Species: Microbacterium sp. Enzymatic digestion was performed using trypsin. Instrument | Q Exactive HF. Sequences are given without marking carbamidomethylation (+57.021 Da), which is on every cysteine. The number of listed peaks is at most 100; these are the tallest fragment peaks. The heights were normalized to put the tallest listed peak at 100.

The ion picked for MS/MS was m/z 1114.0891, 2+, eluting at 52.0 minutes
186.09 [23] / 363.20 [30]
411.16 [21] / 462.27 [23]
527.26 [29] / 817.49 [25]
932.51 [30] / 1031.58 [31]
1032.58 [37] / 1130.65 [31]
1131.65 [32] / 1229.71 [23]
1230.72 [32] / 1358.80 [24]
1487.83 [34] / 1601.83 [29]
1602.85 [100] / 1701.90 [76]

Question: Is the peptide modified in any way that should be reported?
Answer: No, there is none to report.

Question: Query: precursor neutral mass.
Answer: 2226.164 Da, the result of (m/z minus 1.00728) times 2.

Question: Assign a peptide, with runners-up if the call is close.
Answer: NAGANVVDQEVVVDKNLVTSR - secure, 99%

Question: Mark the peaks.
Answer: b(2) 186.09, y(3) 363.20, b(5)-NH3 411.16, y(4) 462.27, b(6) 527.26, y(7) 817.49, y(8) 932.51, y(9) 1031.58, y(9) iso1 1032.58, y(10) 1130.65, y(10) iso1 1131.65, y(11) 1229.71, y(11) iso1 1230.72, y(14) 1601.83

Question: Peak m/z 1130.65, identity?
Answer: m/z 1130.65 is assigned as y(10), that is, the last 10 residues (VVDKNLVTSR), charge 1+.

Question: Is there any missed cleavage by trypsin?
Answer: 1 found, after K15.